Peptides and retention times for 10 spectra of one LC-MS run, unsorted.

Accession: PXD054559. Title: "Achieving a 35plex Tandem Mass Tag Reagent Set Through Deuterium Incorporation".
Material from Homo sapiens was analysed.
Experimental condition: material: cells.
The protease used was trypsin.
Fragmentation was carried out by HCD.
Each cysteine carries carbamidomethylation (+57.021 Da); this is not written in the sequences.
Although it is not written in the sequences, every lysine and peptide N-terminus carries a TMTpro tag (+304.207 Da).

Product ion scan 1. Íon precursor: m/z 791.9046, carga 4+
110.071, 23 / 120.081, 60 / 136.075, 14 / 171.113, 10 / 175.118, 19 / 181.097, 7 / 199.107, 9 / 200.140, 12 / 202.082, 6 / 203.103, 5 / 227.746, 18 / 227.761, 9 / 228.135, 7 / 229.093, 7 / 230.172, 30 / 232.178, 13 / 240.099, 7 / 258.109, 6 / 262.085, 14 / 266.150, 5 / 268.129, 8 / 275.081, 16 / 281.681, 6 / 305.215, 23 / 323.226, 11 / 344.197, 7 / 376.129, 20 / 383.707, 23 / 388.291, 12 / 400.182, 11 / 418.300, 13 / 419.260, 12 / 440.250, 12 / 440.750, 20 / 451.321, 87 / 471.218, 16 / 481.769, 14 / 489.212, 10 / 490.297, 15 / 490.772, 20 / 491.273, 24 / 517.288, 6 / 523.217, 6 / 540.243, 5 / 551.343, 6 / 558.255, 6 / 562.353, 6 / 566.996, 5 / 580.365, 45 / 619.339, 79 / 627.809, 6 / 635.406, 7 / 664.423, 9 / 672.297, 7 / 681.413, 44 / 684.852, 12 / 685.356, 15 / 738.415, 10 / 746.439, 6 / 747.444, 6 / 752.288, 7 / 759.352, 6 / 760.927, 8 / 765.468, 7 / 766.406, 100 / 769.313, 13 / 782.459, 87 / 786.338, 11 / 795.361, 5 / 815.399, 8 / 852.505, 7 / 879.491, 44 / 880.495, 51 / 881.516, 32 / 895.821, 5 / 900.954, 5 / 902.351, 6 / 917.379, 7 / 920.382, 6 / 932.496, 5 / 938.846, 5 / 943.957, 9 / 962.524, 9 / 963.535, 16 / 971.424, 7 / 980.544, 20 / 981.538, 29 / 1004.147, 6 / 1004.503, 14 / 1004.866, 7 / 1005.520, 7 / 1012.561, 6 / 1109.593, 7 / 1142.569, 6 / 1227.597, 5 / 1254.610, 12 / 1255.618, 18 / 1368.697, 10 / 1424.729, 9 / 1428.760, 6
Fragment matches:
ion	m/z
F immonium	120.081
internal-PT-CO	171.113
internal-PT-H2O	181.097
internal-PT	199.107
internal-NI-CO	200.140
internal-SN	202.082
internal-TT	203.103
internal-NI	228.135
internal-NN	229.093
internal-TC	262.085
internal-CN	275.081
y2-H2O++	281.681
tag ion	305.215
internal-TCN	376.129
internal-PTSN	400.182
b1	419.260
y1	451.321
internal-PTSNA	471.218
internal-LTCN	489.212
b2	490.297
internal-PTSNAS	558.255
y2-H2O	562.353
y2	580.365
b3	619.339
y3	681.413
a4	738.415
b4	766.406
y4	782.459
b5	879.491
y5	881.516
b6-H2O	962.524
b6	980.544
y16-NH3++	1004.503
y6	1012.561
y7-NH3	1109.593
b8	1254.610
b8 isotope	1255.618
Plausible peptides:
1. NAEFLTCNIPTSNASNNMVTTEK, confident
Elution time: 64.9 minutes

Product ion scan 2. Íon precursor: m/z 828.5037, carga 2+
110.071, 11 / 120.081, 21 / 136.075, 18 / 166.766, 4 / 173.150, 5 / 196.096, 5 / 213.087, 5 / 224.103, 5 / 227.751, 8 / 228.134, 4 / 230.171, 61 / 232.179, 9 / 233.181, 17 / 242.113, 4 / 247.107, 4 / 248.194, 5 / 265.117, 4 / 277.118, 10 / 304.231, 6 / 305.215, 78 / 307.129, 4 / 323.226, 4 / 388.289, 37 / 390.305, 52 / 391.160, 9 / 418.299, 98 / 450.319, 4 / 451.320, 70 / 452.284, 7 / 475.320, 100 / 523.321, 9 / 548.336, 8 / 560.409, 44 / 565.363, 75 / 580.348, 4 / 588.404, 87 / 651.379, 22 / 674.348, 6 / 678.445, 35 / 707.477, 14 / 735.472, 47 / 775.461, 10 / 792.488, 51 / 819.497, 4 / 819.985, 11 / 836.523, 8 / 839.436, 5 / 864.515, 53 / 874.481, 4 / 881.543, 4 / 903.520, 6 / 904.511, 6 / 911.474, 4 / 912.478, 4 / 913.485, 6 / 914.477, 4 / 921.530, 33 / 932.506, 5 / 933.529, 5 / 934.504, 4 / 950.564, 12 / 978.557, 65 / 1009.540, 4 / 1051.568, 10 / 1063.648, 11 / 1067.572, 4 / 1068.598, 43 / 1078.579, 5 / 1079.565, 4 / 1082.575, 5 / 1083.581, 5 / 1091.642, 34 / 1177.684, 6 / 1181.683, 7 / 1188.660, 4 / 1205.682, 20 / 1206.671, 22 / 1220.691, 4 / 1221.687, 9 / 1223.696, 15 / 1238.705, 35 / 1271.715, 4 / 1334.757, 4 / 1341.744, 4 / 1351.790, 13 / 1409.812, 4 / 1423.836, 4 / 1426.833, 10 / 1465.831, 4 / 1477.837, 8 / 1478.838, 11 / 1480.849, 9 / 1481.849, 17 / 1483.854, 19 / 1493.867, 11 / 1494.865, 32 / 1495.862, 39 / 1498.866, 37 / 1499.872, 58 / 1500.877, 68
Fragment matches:
ion	m/z
F immonium	120.081
internal-NL	228.134
internal-FE	277.118
tag ion	305.215
a1	390.305
internal-FEN	391.160
b1	418.299
y1	451.320
b2	475.320
y2-NH3	548.336
a3	560.409
y2	565.363
b3	588.404
y3	678.445
a4	707.477
b4	735.472
y4-NH3	775.461
y4	792.488
prec-H2O++	819.497
prec-NH3++	819.985
a5	836.523
b5	864.515
y5-H2O	903.520
y5-NH3	904.511
y5	921.530
a6	950.564
b6	978.557
y6-NH3	1051.568
a7	1063.648
y6	1068.598
b7	1091.642
a8	1177.684
y7	1181.683
b8-NH3	1188.660
b8	1205.682
y8-H2O	1220.691
y8-NH3	1221.687
y8	1238.705
Plausible peptides:
1. LGIFENLNK, confident
Elution time: 79.5 minutes

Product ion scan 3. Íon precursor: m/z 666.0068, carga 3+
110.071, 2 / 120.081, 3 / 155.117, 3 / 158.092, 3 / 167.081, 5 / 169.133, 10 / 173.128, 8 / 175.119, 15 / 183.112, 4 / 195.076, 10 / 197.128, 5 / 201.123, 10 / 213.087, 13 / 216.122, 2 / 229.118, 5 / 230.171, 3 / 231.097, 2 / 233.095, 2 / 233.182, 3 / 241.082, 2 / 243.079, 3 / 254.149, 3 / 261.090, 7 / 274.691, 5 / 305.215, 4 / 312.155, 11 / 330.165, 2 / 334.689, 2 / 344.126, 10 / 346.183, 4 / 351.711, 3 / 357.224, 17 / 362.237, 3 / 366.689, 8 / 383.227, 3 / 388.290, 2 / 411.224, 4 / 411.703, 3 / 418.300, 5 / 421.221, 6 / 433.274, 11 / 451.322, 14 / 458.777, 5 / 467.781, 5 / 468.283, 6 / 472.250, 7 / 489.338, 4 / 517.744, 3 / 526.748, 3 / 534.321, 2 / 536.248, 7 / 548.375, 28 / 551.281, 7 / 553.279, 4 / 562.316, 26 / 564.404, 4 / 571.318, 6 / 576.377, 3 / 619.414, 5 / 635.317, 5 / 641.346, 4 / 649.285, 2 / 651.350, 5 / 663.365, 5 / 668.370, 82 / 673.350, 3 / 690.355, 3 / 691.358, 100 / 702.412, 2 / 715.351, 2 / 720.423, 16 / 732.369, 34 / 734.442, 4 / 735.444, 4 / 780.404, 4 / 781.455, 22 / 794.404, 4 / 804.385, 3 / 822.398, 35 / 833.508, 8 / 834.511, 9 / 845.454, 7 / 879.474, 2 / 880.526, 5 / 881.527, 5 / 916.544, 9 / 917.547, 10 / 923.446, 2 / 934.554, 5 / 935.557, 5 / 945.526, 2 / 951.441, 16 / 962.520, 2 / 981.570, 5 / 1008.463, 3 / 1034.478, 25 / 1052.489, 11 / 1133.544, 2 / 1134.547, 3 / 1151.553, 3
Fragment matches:
ion	m/z
y1-NH3	158.092
y1	175.119
tag ion	305.215
internal-PVD	312.155
internal-ETV	330.165
y6-CH4SO++	334.689
y3-CH4SO	357.224
b1	362.237
y6++	366.689
internal-PVDV	411.224
y3	421.221
b2	433.274
y4-CH4SO	472.250
a3	534.321
y4	536.248
b3	562.316
y5-CH4SO	571.318
y5	635.317
a4	663.365
y6-CH4SO	668.370
b4-H2O	673.350
b4	691.358
y6	732.369
y7-CH4SO	781.455
a5	794.404
b5-H2O	804.385
b5	822.398
y7	845.454
y8-CH4SO	880.526
y8-CH4SO isotope	881.527
a6	923.446
b6	951.441
y9-CH4SO	981.570
b7-H2O	1034.478
b7	1052.489
b8-H2O	1133.544
b8-H2O isotope	1134.547
b8	1151.553
Plausible peptides:
1. GAEEMETVIPVDVM[+15.9949]R, confident
Elution time: 61.2 minutes

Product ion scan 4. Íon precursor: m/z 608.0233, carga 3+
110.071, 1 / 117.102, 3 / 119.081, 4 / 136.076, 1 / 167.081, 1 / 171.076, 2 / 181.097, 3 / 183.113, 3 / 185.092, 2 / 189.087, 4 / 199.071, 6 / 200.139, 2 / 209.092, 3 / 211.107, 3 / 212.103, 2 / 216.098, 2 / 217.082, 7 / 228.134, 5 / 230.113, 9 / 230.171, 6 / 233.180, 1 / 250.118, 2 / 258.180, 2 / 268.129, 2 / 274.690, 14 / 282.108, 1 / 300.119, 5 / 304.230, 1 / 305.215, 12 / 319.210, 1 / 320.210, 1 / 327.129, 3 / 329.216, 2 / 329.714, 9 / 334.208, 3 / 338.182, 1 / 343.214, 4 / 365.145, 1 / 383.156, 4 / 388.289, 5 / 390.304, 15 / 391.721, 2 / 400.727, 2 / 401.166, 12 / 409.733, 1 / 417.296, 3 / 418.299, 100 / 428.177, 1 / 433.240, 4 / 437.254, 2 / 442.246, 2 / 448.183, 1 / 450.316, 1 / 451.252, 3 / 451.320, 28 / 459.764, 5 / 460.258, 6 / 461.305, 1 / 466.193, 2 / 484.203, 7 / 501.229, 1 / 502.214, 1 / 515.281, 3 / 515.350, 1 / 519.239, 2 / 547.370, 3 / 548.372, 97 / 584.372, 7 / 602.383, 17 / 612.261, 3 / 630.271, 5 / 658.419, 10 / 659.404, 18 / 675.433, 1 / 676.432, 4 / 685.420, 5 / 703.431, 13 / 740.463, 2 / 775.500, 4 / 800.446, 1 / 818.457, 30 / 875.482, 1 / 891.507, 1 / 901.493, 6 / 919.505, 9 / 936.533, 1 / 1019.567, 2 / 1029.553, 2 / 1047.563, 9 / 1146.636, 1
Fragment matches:
ion	m/z
internal-PS-H2O	167.081
internal-ST-H2O	171.076
internal-PS	185.092
internal-ST	189.087
internal-TD-H2O	199.071
internal-QV-CO	200.139
internal-TQ-H2O	212.103
internal-TD	217.082
internal-QV	228.134
internal-TQ	230.113
y2++	274.690
tag ion	305.215
a1	390.304
internal-PSTD	401.166
b1	418.299
y1	451.320
internal-PSTDT	502.214
b2	515.350
y2	548.372
b3-H2O	584.372
b3	602.383
internal-PSTDTQ	630.271
y3-H2O	658.419
y3-NH3	659.404
a4	675.433
y3	676.432
b4-H2O	685.420
b4	703.431
y4	775.500
b5-H2O	800.446
b5	818.457
a6	891.507
b6-H2O	901.493
b6	919.505
a7	1019.567
b7-H2O	1029.553
b7	1047.563
b8	1146.636
Plausible peptides:
1. IPSTDTQVQPK, confident
Elution time: 34.8 minutes

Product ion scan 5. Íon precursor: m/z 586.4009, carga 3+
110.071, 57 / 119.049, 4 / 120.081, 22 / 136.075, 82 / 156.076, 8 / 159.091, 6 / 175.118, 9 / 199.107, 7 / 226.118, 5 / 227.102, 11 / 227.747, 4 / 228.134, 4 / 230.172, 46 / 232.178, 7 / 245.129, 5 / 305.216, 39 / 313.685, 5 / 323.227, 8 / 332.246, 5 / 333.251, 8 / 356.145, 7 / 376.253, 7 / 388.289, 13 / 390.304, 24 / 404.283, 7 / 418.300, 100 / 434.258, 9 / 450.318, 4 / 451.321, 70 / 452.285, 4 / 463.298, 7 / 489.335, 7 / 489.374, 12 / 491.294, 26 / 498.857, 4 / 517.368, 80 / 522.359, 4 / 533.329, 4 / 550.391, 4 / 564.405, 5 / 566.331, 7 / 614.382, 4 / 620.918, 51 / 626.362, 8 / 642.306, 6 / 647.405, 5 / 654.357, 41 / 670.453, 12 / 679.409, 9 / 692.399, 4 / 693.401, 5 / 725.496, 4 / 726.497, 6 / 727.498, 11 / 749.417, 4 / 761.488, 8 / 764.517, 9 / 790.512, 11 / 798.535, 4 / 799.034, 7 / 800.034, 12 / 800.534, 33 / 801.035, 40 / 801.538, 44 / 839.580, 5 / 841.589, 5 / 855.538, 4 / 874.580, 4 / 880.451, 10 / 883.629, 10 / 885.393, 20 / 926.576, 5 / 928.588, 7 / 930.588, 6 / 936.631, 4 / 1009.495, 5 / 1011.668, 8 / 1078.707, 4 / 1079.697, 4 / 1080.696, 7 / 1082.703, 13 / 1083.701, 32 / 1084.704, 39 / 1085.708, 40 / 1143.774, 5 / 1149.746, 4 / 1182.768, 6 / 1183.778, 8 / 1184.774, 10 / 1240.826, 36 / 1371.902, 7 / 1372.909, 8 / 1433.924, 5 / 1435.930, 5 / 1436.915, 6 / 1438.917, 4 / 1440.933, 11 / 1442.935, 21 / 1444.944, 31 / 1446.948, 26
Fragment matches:
ion	m/z
F immonium	120.081
tag ion	305.216
a1	390.304
b1	418.300
y1	451.321
a2	489.374
y3++	498.857
b2	517.368
y5++	620.918
y6++	670.453
b4	761.488
internal-PFLK	790.512
b5	874.580
y2	883.629
y4	1143.774
y5	1240.826
Plausible peptides:
1. LVPFLKK, confident
Elution time: 73.8 minutes

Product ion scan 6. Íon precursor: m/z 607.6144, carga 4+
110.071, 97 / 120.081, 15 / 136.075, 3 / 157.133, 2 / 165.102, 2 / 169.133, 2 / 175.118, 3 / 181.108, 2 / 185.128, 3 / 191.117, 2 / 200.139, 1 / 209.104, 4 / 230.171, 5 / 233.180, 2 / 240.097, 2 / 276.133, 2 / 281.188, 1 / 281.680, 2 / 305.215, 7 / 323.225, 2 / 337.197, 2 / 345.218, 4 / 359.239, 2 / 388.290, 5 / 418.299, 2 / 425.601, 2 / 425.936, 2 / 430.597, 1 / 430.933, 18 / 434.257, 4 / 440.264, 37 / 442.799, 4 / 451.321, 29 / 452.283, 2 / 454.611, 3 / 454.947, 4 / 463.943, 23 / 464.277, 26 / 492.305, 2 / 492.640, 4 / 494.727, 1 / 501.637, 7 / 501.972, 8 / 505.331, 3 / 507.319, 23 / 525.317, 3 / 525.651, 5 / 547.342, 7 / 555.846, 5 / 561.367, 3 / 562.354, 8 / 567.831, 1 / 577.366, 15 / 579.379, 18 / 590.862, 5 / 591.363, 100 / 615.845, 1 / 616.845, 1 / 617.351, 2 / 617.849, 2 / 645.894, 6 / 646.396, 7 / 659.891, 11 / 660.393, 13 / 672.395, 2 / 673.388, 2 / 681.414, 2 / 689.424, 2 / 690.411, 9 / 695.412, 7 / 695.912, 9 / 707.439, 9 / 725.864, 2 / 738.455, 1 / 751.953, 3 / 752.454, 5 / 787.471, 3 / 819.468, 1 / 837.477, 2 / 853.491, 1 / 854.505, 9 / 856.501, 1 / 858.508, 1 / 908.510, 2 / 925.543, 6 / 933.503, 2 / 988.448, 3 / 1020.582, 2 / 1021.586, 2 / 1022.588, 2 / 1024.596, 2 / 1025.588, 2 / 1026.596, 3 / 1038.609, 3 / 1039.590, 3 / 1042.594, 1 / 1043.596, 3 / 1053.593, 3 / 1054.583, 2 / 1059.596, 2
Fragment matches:
ion	m/z
H immonium	110.071
F immonium	120.081
internal-AL-CO	157.133
internal-AH-CO	181.108
internal-AL	185.128
internal-AH	209.104
internal-FQ	276.133
y2-NH3++	281.680
tag ion	305.215
b6+++	440.264
b2++	442.799
y1	451.321
b1	452.283
b7+++	463.943
b7+++ isotope	464.277
b8+++	501.637
b8+++ isotope	501.972
b3++	507.319
b9+++	525.317
b9+++ isotope	525.651
b4++	555.846
y2-H2O	561.367
y2-NH3	562.354
y2	579.379
b5++	591.363
b6++	659.891
b6++ isotope	660.393
y3-H2O	689.424
y3-NH3	690.411
b7++	695.412
b7++ isotope	695.912
y3	707.439
b8++	751.953
b8++ isotope	752.454
b9++	787.471
y4-NH3	837.477
y4	854.505
y5-NH3	908.510
y5	925.543
Plausible peptides:
1. FKEPAHALAFQQK, confident
Elution time: 46.4 minutes

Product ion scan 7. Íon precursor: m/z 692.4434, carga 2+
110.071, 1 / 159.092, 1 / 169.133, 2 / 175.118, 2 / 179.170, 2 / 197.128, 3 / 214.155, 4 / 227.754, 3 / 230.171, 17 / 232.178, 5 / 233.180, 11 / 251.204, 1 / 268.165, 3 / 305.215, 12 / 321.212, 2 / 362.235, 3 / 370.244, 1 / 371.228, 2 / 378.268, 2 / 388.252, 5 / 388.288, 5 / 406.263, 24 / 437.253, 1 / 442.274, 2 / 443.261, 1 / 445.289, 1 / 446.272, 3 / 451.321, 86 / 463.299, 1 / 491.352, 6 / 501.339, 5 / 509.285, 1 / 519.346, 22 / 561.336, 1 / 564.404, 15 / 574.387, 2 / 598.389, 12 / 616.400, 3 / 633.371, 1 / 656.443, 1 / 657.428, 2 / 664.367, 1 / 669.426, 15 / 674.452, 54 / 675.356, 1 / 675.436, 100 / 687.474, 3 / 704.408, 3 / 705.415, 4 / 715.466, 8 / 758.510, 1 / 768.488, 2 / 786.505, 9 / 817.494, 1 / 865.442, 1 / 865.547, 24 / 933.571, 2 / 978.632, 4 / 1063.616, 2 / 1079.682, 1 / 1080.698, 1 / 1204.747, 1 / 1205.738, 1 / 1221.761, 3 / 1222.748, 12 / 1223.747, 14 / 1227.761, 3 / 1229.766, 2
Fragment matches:
ion	m/z
internal-PV-CO	169.133
internal-PV	197.128
internal-PVA	268.165
tag ion	305.215
a1	378.268
b1	406.263
y1	451.321
a2	491.352
b2-H2O	501.339
b2	519.346
y2	598.389
b3	616.400
y3	669.426
a4	687.474
b4	715.466
a5	758.510
y4	768.488
b5	786.505
y5	865.547
b6	933.571
y6	978.632
Plausible peptides:
1. TLPVAFK, confident
Elution time: 60.7 minutes

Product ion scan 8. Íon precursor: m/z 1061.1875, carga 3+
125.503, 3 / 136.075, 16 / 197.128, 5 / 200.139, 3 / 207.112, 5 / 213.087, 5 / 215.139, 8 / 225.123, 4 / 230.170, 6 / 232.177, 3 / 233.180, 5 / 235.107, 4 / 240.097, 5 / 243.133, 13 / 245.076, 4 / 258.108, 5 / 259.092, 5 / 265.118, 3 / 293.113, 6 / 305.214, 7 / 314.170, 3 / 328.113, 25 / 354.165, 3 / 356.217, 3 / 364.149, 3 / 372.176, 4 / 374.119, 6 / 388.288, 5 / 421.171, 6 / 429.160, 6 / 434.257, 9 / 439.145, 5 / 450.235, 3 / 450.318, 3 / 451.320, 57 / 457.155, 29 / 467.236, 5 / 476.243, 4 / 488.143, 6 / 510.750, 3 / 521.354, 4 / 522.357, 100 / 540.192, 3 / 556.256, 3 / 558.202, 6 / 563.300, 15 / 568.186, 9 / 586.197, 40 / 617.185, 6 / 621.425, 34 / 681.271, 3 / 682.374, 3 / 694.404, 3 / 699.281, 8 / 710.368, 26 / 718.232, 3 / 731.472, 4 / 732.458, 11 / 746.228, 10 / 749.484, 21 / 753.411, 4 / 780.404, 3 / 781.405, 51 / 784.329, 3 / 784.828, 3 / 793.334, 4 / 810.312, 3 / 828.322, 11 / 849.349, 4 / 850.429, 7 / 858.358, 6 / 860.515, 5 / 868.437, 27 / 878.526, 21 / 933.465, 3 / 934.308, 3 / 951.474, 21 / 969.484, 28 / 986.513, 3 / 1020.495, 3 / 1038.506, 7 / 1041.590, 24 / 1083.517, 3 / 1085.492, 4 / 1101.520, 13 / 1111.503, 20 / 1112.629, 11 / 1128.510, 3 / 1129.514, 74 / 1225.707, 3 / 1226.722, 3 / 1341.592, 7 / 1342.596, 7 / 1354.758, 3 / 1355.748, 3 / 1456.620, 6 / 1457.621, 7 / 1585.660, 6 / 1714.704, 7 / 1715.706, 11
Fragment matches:
ion	m/z
Y immonium	136.075
internal-AY-CO	207.112
internal-PD	213.087
internal-EI-CO	215.139
internal-EI-H2O	225.123
internal-AY	235.107
internal-EQ-H2O	240.097
internal-EI	243.133
internal-DE	245.076
internal-EQ	258.108
internal-EE	259.092
internal-YE-CO	265.118
internal-YE	293.113
tag ion	305.214
internal-ELA	314.170
internal-PDD	328.113
internal-EEI-H2O	354.165
internal-IEL	356.217
internal-AYE	364.149
internal-EEI	372.176
internal-DEE	374.119
internal-YEQ	421.171
b1	434.257
y1	451.320
internal-PDDE	457.155
internal-CPDD	488.143
y2	522.357
b2	563.300
internal-PDDEE	586.197
y3	621.425
a3	682.374
internal-PDDEEI	699.281
b3	710.368
y4-H2O	731.472
y4-NH3	732.458
y4	749.484
a4	753.411
b4	781.405
b5-H2O	850.429
y5-H2O	860.515
b5	868.437
y5	878.526
b6-H2O	951.474
b6	969.484
y6	1041.590
a7	1101.520
b7-H2O	1111.503
y7	1112.629
b7	1129.514
y8	1225.707
b9	1341.592
b9 isotope	1342.596
y9	1354.758
b10	1456.620
b10 isotope	1457.621
b11	1585.660
b12	1714.704
b12 isotope	1715.706
Plausible peptides:
1. EEFASTCPDDEEIELAYEQVAK, confident
Elution time: 81.3 minutes

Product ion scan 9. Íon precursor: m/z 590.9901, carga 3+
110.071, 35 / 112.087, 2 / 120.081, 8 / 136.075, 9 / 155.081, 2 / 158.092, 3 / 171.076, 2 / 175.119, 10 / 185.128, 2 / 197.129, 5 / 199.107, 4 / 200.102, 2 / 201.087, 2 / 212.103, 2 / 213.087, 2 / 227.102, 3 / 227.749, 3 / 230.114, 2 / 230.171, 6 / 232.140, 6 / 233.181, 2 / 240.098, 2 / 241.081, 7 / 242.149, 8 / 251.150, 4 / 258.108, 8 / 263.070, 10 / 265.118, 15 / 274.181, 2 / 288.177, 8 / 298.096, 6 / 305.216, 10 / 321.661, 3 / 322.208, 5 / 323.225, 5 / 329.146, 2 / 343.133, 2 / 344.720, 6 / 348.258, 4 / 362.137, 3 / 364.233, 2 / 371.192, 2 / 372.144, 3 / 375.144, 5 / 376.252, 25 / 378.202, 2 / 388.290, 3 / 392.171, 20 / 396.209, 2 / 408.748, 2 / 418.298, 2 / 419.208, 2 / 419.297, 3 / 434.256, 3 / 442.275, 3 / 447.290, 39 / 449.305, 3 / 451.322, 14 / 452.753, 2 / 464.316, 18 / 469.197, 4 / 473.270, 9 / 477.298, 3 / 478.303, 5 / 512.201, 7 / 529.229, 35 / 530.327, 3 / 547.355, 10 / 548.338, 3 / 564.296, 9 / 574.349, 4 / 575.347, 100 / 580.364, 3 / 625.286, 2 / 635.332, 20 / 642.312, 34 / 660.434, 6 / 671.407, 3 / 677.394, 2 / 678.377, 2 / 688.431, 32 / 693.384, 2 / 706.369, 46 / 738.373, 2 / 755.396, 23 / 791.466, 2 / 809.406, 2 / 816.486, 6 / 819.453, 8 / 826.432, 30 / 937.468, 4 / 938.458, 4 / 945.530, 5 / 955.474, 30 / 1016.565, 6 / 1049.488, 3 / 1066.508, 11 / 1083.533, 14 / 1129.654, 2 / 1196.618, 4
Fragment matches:
ion	m/z
H immonium	110.071
R-NH3 immonium	112.087
y1-NH3	158.092
y1	175.119
internal-AL	185.128
internal-AQ	200.102
internal-EA	201.087
internal-QE-CO	230.114
y2	232.140
internal-QE-H2O	240.098
internal-QL	242.149
internal-LH	251.150
internal-QE	258.108
y4++	265.118
internal-HC	298.096
tag ion	305.216
y5++	321.661
internal-QEA	329.146
a1	348.258
internal-LLH	364.233
internal-LQE	371.192
y3-NH3	375.144
b1	376.252
y6++	378.202
y3	392.171
a2	419.297
b2	447.290
y4-NH3	512.201
y4	529.229
a3	547.355
b3	575.347
y5-NH3	625.286
y5	642.312
a4	660.434
b4-NH3	671.407
b4	688.431
y6-NH3	738.373
y6	755.396
y7-NH3	809.406
b5	816.486
y7	826.432
y8-H2O	937.468
y8-NH3	938.458
b6	945.530
y8	955.474
b7	1016.565
y9-NH3	1066.508
y9	1083.533
b8	1129.654
y10	1196.618
Plausible peptides:
1. AAQLQEALLHCGR, confident
Elution time: 47.8 minutes

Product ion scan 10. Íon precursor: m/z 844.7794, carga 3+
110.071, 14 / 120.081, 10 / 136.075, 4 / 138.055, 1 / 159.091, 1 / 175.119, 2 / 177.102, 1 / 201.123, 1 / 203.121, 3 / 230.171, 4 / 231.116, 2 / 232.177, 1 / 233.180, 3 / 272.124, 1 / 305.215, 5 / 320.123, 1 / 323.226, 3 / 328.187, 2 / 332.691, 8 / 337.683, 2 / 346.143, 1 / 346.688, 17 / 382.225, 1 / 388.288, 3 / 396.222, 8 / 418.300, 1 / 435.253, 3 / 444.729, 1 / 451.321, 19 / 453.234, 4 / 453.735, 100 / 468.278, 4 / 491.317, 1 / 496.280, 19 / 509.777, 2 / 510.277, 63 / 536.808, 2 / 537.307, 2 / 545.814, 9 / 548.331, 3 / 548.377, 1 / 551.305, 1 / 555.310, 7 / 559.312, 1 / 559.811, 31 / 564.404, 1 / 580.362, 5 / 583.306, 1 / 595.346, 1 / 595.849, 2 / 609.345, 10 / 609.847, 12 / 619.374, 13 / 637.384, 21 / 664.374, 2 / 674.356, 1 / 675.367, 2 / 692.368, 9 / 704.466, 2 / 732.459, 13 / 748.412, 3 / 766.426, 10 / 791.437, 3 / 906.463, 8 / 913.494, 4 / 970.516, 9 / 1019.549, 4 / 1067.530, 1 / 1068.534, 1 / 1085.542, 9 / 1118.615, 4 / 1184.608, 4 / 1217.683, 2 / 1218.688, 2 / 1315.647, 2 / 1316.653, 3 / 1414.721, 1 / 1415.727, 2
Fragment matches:
ion	m/z
H immonium	110.071
F immonium	120.081
Y immonium	136.075
internal-VM-CO	203.121
internal-VM	231.116
internal-VDG	272.124
tag ion	305.215
internal-DGF	320.123
internal-VDL	328.187
b3-H2O++	337.683
internal-MVD	346.143
b3++	346.688
b4++	396.222
b5-H2O++	444.729
y1	451.321
b5++	453.735
b1	468.278
b6++	510.277
b2	555.310
b7++	559.811
y2	580.362
b8++	609.345
b8++ isotope	609.847
y3-H2O	619.374
y3	637.384
a3	664.374
b3-H2O	674.356
b3	692.368
y4-H2O	748.412
y4	766.426
b4	791.437
b5	906.463
y5	913.494
y6	970.516
b6	1019.549
y7-H2O	1067.530
y7-H2O isotope	1068.534
y7	1085.542
b7	1118.615
y8	1184.608
b8	1217.683
b8 isotope	1218.688
y9	1315.647
y9 isotope	1316.653
y10	1414.721
y10 isotope	1415.727
Plausible peptides:
1. YSHVDLVVMVDGFEGEK, confident
Elution time: 84.8 minutes